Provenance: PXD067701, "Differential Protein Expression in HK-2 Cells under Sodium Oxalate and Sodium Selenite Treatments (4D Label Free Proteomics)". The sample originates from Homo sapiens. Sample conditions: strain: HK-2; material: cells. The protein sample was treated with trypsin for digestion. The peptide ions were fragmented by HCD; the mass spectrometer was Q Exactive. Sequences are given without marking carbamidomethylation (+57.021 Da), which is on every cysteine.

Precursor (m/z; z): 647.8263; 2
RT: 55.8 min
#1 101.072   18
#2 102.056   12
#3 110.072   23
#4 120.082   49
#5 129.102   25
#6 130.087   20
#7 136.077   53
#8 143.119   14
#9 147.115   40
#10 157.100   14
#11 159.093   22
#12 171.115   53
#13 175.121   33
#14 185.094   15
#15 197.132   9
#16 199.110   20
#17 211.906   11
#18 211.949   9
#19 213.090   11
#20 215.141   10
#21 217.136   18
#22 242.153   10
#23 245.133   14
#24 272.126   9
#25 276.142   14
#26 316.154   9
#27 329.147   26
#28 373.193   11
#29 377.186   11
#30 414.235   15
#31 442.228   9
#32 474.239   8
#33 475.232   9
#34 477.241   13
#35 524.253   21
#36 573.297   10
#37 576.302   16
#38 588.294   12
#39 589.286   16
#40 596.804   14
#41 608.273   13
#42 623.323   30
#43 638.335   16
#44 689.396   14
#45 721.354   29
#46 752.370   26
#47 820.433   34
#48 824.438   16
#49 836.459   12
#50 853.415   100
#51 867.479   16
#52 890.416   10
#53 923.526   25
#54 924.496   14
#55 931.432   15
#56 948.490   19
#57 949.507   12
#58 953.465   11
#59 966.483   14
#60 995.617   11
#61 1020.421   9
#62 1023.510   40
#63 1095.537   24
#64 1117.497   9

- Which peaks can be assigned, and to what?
  175.121 (y1); 377.186 (y3); 524.253 (y4); 623.323 (y5); 752.370 (y6); 853.415 (y7); 966.483 (y8); 1023.510 (y9); 272.126 (b3); 329.147 (b4); 442.228 (b5); 948.490 (y8-H2O); 475.232 (y8-NH3^2+); 414.235 (a5); 477.241 (int. TEVF); 102.056 (imm E); 120.082 (imm F)

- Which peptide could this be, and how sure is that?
  * GDVGITEVFSDR 0.99

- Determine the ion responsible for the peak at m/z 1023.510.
  m/z: 1023.510 | Ion: y9 | Description: the last 9 residues (GITEVFSDR), charge 1+